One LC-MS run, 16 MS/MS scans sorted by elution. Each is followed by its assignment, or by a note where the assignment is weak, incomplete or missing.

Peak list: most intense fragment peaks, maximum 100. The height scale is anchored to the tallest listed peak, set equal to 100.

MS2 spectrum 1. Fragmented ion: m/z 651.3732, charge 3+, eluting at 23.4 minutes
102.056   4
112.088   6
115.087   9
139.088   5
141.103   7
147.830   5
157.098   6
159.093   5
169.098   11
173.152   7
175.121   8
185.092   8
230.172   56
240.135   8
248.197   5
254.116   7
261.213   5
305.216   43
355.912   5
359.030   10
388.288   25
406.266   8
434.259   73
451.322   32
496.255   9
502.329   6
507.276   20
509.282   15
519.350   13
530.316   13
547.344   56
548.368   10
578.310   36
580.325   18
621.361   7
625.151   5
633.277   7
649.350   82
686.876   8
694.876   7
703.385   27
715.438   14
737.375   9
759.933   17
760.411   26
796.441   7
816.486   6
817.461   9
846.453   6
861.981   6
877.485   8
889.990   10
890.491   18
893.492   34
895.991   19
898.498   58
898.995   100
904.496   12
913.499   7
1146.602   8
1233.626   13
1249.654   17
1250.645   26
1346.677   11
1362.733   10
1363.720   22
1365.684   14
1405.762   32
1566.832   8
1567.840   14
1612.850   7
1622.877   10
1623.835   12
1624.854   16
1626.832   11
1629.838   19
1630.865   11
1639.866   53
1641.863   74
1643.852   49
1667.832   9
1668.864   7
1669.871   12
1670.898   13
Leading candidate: (+304.21)-EIPATSRPSEEK(+304.21)
P(correct): 0.99
Interpreted peaks: 102.06 (immonium E), 112.09 (immonium R-17), 305.22 (intact tag), 406.27 (a1), 434.26 (b1), 451.32 (y1), 519.35 (a2), 530.32 (b7^2+), 547.34 (b2), 686.88 (b10^2+), 694.88 (y10-17^2+), 703.39 (y10^2+), 715.44 (b4), 759.93 (y11^2+), 796.44 (y4), 816.49 (b5), 893.49 (y5), 1405.76 (y10)

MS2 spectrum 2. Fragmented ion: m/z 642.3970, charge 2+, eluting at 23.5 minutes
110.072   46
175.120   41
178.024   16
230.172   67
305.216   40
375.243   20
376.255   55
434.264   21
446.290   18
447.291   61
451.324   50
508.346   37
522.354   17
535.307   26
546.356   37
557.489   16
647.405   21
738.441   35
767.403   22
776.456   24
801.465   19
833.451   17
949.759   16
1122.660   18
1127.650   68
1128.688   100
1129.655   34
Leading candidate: (+304.21)-AAVTEGK(+304.21)
P(correct): 0.99
Interpreted peaks: 305.22 (intact tag), 376.26 (b1), 447.29 (b2), 451.32 (y1), 508.35 (y2), 546.36 (b3), 647.41 (b4), 738.44 (y4), 776.46 (b5)

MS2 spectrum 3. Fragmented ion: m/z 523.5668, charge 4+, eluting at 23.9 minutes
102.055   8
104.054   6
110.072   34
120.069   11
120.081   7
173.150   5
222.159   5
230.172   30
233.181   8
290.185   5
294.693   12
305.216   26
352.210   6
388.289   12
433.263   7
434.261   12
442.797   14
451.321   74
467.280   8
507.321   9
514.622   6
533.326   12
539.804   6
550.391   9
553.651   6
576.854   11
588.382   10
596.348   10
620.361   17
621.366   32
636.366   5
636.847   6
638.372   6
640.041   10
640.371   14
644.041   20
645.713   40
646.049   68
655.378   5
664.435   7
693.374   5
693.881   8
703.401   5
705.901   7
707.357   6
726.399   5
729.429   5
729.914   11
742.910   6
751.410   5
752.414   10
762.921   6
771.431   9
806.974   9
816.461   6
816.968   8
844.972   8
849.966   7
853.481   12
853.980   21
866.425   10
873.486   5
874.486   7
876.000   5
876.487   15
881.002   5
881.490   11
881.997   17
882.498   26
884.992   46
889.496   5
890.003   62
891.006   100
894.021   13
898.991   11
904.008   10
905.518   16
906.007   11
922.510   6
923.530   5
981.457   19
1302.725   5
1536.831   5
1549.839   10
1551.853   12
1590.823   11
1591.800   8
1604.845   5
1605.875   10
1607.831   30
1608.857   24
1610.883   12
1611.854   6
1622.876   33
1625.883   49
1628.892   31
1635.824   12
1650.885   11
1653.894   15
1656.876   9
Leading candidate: (+304.21)-FK(+304.21)EREENVK(+304.21)
P(correct): 0.90
Interpreted peaks: 102.06 (immonium E), 120.08 (immonium F), 305.22 (intact tag), 442.80 (b2^2+), 451.32 (y1), 507.32 (b3^2+), 514.62 (b7^3+), 539.80 (y6^2+), 550.39 (y2), 576.85 (b4-17^2+), 664.44 (y3), 705.90 (b6-17^2+), 762.92 (b7-17^2+), 771.43 (b7^2+), 922.51 (y5)

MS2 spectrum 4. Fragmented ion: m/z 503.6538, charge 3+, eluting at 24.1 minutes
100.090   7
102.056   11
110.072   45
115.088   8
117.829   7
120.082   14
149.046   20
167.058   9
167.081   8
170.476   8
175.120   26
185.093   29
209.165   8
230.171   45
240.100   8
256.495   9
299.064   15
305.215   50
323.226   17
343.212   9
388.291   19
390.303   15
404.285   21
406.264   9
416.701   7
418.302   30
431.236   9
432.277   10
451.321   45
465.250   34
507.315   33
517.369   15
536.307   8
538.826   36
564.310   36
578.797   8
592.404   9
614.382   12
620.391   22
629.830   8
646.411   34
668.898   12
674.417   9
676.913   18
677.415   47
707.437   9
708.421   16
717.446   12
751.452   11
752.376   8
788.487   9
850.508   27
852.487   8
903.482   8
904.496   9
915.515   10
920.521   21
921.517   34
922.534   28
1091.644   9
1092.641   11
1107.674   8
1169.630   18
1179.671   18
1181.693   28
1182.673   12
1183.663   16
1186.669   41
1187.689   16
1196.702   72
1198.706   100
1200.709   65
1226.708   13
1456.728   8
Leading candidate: (+304.21)-IVEAANRK(+304.21)
P(correct): 0.90
Interpreted peaks: 102.06 (immonium E), 305.22 (intact tag), 390.30 (a1), 418.30 (b1), 432.28 (y5^2+), 451.32 (y1), 517.37 (b2), 646.41 (b3), 717.45 (b4), 788.49 (b5), 1091.64 (y7), 1092.64 (y7 isotope)

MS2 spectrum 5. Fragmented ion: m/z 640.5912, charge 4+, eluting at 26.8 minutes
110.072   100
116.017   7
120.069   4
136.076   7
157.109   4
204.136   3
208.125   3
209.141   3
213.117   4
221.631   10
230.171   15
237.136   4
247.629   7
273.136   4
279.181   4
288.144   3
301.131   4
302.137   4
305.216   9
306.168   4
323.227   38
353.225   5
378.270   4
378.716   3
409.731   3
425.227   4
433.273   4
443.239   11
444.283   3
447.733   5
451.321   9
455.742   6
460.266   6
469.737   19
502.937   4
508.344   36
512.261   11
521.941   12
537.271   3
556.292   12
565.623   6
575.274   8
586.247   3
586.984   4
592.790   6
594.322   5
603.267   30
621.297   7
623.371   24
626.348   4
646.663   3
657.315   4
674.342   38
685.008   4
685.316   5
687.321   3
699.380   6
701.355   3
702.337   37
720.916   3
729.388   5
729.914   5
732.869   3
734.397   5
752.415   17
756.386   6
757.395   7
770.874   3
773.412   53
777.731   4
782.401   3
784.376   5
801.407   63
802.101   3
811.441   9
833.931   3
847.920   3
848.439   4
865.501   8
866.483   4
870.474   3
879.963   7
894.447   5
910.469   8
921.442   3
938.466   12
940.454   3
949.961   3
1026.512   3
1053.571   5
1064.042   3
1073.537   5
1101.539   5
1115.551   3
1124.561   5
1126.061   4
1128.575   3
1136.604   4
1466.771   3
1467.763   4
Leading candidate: (+304.21)-RGQTC(+57.02)VVHYTGMLEDGK(+304.21)
P(correct): 0.90
Interpreted peaks: 110.07 (immonium H), 136.08 (immonium Y), 305.22 (intact tag), 451.32 (y1), 502.94 (b10^3+), 508.34 (y2), 521.94 (b11^3+), 565.62 (b12^3+), 623.37 (y3), 734.40 (y4-18), 752.42 (y4), 773.41 (b11-18^2+), 782.40 (b11^2+), 847.92 (b12^2+), 865.50 (y5), 1026.51 (b15^2+), 1053.57 (y7), 1136.60 (y8-18)

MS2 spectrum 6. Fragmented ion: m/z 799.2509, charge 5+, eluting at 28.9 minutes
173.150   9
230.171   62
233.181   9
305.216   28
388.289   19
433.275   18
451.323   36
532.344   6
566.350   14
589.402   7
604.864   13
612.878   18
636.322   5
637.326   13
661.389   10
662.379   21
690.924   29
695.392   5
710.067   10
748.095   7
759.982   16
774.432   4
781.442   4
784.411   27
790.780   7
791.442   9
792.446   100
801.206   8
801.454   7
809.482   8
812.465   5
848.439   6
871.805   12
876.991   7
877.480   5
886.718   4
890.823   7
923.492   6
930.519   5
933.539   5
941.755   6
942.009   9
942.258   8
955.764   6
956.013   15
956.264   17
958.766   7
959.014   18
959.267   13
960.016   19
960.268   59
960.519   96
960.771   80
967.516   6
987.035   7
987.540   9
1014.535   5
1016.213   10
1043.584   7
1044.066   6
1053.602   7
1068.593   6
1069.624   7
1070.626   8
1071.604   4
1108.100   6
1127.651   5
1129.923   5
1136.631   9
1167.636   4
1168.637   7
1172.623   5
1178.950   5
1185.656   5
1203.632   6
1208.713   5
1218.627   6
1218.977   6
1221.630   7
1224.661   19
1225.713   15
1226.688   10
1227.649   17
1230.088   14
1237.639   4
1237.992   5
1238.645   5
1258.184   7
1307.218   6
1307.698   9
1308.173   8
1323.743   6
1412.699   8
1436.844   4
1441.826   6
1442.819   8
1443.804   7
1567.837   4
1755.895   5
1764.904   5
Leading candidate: (+304.21)-QVEK(+304.21)NDEDQK(+304.21)IEQDGVK(+304.21)PEDK(+304.21)
P(correct): 0.98
Interpreted peaks: 305.22 (intact tag), 433.28 (b1), 451.32 (y1), 532.34 (b2), 566.35 (y2), 589.40 (internal-GVK(+304.21)), 612.88 (y5^2+), 661.39 (b3), 662.38 (internal-K(+304.21)ND), 690.92 (y7^2+), 695.39 (y3), 774.43 (y4-18), 792.45 (y4), 809.48 (y13^3+), 812.47 (y9^2+), 876.99 (y10^2+), 933.54 (y11^2+)

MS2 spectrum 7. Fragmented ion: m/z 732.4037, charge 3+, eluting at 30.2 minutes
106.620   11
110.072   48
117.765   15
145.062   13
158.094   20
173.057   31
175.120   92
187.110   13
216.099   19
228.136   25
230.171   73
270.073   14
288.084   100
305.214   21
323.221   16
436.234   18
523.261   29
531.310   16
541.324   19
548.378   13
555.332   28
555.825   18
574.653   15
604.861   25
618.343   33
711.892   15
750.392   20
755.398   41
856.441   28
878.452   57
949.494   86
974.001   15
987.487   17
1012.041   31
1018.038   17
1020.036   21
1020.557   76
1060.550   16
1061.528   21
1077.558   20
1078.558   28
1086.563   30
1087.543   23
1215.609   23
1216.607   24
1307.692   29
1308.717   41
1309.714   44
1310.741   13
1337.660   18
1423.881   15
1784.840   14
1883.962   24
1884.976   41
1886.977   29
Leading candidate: (+304.21)-K(+304.21)NEEVMTHSGLWR
P(correct): 0.99
Interpreted peaks: 110.07 (immonium H), 158.09 (y1-17), 175.12 (y1), 305.21 (intact tag), 531.31 (y4), 555.33 (b4^2+), 604.86 (b5^2+), 618.34 (y5), 711.89 (b7-18^2+), 755.40 (y6), 856.44 (y7), 987.49 (y8), 1086.56 (y9), 1215.61 (y10), 1216.61 (y10 isotope)

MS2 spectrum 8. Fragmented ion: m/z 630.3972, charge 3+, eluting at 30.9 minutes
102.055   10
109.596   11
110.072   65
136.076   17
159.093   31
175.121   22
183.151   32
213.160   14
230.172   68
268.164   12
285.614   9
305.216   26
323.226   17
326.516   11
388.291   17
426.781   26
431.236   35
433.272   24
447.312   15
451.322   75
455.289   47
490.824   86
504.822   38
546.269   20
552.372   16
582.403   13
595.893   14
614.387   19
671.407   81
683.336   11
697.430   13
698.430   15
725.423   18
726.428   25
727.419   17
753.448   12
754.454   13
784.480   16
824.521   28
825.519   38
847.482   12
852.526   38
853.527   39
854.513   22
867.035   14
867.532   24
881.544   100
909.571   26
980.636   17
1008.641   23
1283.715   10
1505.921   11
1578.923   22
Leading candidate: (+304.21)-K(+304.21)DGVPIGYK(+304.21)
P(correct): 0.99
Interpreted peaks: 136.08 (immonium Y), 268.16 (internal-PIG), 305.22 (intact tag), 426.78 (b2^2+), 451.32 (y1), 455.29 (b3^2+), 504.82 (b4^2+), 614.39 (y2), 671.41 (y3), 881.54 (y5), 909.57 (b3), 1008.64 (b4)

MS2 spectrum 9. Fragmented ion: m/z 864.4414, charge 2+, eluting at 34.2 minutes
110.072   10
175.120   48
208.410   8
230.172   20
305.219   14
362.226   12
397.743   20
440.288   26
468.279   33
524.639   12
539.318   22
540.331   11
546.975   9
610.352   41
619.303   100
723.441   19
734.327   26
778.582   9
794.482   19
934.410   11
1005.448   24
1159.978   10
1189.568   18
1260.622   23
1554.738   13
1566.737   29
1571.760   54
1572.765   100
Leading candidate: (+304.21)-YAALAAEDC(+57.02)AAAAR
P(correct): 0.99
Interpreted peaks: 175.12 (y1), 305.22 (intact tag), 440.29 (a1), 468.28 (b1), 539.32 (b2), 610.35 (b3), 619.30 (y6), 723.44 (b4), 734.33 (y7), 794.48 (b5), 934.41 (y9), 1005.45 (y10), 1189.57 (y12)

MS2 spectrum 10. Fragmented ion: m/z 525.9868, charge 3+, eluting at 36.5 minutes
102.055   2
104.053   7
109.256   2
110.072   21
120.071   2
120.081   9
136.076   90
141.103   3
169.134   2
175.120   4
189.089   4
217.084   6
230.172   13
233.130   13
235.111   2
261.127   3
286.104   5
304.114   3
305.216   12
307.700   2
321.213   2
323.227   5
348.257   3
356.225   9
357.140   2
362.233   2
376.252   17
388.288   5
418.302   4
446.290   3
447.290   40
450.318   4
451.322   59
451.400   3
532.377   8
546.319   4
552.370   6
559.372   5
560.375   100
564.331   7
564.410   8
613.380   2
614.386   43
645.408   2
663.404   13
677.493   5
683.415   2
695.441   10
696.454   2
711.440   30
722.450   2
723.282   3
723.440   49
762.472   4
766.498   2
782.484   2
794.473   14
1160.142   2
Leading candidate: (+304.21)-AALYAAPYK(+304.21)
P(correct): 0.99
Interpreted peaks: 136.08 (immonium Y), 233.13 (internal-PY-28), 235.11 (internal-YA), 261.13 (internal-PY), 305.22 (intact tag), 307.70 (y2^2+), 348.26 (a1), 356.23 (y3^2+), 376.25 (b1), 447.29 (b2), 451.32 (y1), 532.38 (a3), 560.38 (b3), 614.39 (y2), 695.44 (a4), 711.44 (y3), 723.44 (b4), 782.48 (y4), 794.47 (b5)
Another precursor seems to contribute: (+304.21)-SATVVMMTK(+304.21) (3+), giving 552.37 (y2), 564.33 (b3), 663.40 (b4), 683.42 (y3), 762.47 (b5)

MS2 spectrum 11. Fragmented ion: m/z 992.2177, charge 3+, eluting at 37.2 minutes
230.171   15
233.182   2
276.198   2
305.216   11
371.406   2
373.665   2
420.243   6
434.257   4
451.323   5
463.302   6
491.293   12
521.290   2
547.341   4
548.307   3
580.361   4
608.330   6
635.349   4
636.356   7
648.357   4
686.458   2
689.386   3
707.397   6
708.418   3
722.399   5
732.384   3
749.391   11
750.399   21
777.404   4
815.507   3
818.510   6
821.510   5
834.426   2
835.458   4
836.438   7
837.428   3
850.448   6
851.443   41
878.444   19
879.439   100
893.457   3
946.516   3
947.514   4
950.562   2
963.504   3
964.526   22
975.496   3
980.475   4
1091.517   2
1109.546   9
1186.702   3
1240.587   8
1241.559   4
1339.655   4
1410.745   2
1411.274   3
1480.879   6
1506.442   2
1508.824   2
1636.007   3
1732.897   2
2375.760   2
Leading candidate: (+304.21)-DTSVEGSEMVPGK(+304.21)VELQEK(+304.21)
P(correct): 0.99
Interpreted peaks: 305.22 (intact tag), 420.24 (b1), 451.32 (y1), 521.29 (b2), 580.36 (y2), 608.33 (b3), 686.46 (internal-VPGK(+304.21)), 689.39 (b4-18), 707.40 (b4), 708.42 (y3), 818.51 (y9^2+), 821.51 (y4), 836.44 (b5), 893.46 (b6), 950.56 (y5), 963.50 (b13^2+), 980.48 (b7), 1091.52 (b8-18), 1109.55 (b8), 1240.59 (b9), 1339.66 (b10), 1636.01 (y9)

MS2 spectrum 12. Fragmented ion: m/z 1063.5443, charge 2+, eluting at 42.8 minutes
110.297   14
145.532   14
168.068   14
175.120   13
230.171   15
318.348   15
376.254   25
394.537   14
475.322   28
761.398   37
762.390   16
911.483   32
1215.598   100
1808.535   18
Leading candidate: (+304.21)-AVSSFDPEIDLSNQSGR
P(correct): 0.90
Interpreted peaks: 175.12 (y1), 376.25 (b1), 475.32 (b2), 761.40 (y7), 911.48 (b6), 1215.60 (y11)

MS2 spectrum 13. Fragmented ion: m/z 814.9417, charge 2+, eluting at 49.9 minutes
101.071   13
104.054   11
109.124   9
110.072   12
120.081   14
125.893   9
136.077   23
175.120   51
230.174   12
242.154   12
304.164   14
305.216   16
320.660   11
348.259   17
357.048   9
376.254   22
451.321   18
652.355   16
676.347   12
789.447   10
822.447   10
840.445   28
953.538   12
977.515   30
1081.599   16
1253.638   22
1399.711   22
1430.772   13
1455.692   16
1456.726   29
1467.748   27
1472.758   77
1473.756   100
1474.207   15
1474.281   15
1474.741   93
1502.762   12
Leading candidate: (+304.21)-AFESTLQLMER
P(correct): 0.99
Interpreted peaks: 101.07 (immonium Q), 104.05 (immonium M), 120.08 (immonium F), 175.12 (y1), 304.16 (y2), 305.22 (intact tag), 348.26 (a1), 376.25 (b1), 652.36 (b3), 676.35 (y5), 789.45 (y6), 822.45 (b5-18), 840.45 (b5), 953.54 (b6), 977.52 (y8), 1081.60 (b7), 1253.64 (y10)

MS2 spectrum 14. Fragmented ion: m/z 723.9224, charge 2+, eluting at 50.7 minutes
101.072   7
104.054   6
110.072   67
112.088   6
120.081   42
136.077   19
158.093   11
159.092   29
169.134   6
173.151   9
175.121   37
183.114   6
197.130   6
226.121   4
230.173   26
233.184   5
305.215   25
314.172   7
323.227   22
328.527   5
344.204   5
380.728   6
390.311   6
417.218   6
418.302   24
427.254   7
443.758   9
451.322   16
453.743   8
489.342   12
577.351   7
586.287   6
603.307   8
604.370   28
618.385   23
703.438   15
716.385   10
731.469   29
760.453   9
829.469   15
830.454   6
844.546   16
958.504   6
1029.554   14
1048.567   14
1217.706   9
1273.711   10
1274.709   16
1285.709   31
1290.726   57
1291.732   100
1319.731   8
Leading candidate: (+304.21)-LAEIIWQNR
P(correct): 0.90
Interpreted peaks: 101.07 (immonium Q), 112.09 (immonium R-17), 158.09 (y1-17), 159.09 (immonium W), 175.12 (y1), 305.22 (intact tag), 314.17 (internal-AEI), 390.31 (a1), 417.22 (y3), 418.30 (b1), 489.34 (b2), 586.29 (y4-17), 603.31 (y4), 618.39 (b3), 716.39 (y5), 731.47 (b4), 829.47 (y6), 844.55 (b5), 958.50 (y7), 1029.55 (y8)

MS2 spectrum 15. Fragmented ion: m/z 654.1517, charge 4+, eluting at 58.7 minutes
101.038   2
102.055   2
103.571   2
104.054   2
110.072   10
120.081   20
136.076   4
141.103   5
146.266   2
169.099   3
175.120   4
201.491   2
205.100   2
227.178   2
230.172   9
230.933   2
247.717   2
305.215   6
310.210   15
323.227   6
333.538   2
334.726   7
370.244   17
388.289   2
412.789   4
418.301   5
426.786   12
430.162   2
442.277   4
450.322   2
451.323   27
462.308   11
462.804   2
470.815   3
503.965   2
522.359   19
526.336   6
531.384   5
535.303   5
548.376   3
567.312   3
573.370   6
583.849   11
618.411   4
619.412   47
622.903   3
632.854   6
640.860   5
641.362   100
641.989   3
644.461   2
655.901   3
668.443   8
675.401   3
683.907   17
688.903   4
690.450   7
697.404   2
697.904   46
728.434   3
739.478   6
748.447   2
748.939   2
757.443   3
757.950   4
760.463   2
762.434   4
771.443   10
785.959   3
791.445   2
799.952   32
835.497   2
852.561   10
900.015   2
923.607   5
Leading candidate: (+304.21)-ILHALAQDDLFGVILAPAK(+304.21)
P(correct): 0.99
Interpreted peaks: 110.07 (immonium H), 120.08 (immonium F), 141.10 (internal-AP-28), 169.10 (internal-AP), 205.10 (internal-FG), 227.18 (internal-IL), 305.22 (intact tag), 310.21 (y3^2+), 334.73 (b3^2+), 370.24 (b4^2+), 418.30 (b1), 426.79 (b5^2+), 430.16 (internal-AQDD), 451.32 (y1), 462.31 (b6^2+), 522.36 (y2), 526.34 (b7^2+), 531.38 (b2), 583.85 (b8^2+), 619.41 (y3), 632.85 (b9-17^2+), 641.36 (b9^2+), 668.44 (b3), 688.90 (b10-18^2+), 690.45 (y4), 697.90 (b10^2+), 739.48 (b4), 762.43 (b11-18^2+), 771.44 (b11^2+), 791.45 (b12-17^2+), 799.95 (b12^2+), 852.56 (b5), 923.61 (b6)

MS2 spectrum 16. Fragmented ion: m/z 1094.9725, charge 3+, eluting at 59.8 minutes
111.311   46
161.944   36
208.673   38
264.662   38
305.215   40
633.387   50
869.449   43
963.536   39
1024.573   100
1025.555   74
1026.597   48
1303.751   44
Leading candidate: (+304.21)-SQLITDIIDIVK(+304.21)DPVPPSEYK(+304.21)
P(correct): 0.60
Interpreted peaks: 305.22 (intact tag), 633.39 (b3), 1024.57 (y6), 1303.75 (b9)

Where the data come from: The biological source of the sample is Mus musculus. Sample conditions: material: medial prefrontal cortex. The protease here was trypsin. The mass spectrometer used for acquisition was Orbitrap Fusion Lumos.